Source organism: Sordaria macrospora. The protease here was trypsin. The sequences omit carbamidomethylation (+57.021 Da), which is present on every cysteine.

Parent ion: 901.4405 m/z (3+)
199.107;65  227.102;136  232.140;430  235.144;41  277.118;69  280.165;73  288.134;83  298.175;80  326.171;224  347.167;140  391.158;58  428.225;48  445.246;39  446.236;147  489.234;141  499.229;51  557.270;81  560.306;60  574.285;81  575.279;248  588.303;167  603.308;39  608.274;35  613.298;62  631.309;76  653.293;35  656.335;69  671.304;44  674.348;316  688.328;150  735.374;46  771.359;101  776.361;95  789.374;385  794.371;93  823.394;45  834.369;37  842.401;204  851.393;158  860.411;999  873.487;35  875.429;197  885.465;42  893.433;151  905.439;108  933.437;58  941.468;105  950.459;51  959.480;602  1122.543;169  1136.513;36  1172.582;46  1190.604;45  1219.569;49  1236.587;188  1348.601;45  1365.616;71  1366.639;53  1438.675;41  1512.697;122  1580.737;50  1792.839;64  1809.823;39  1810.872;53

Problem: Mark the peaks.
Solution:
199.107 PT internal
227.102 PE internal
232.140 y2+
277.118 FE internal
280.165 VPT-H2O internal
288.134 b3-H2O+
298.175 VPT internal
326.171 PEV internal
347.167 y3+
391.158 FEN internal
428.225 y4-H2O+
445.246 PTVF internal
446.236 y4+
489.234 PEVY internal
557.270 y5-H2O+
574.285 PTVFE internal
575.279 y5+
588.303 PEVYV internal
613.298 b6-H2O+
631.309 b6+
656.335 y6-H2O+
674.348 y6+
688.328 PTVFEN internal
771.359 y7-H2O+
776.361 b7-H2O+
789.374 y7+
794.371 b7+
842.401 y8-H2O+
860.411 y8+
875.429 b8-H2O+
893.433 b8+
905.439 y16++
941.468 y9-H2O+
959.480 y9+
1122.543 y10+
1190.604 b11+
1219.569 y11-NH3+
1236.587 y11+
1348.601 y12-NH3+
1512.697 y13+
1792.839 y16-NH3+

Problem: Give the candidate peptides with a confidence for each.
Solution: GTFPEVYVPTVFENYVADVEVDGR - high

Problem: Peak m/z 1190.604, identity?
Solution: m/z 1190.604: b11+, the first 11 residues (GTFPEVYVPTV), charge 1+.

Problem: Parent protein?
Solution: RHO1 protein (SMACR_06239, A0A8S8ZPP4), residues 29 to 52.

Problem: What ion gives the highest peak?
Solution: That peak, m/z 860.411, is y8+: the last 8 residues (ADVEVDGR), charge 1+.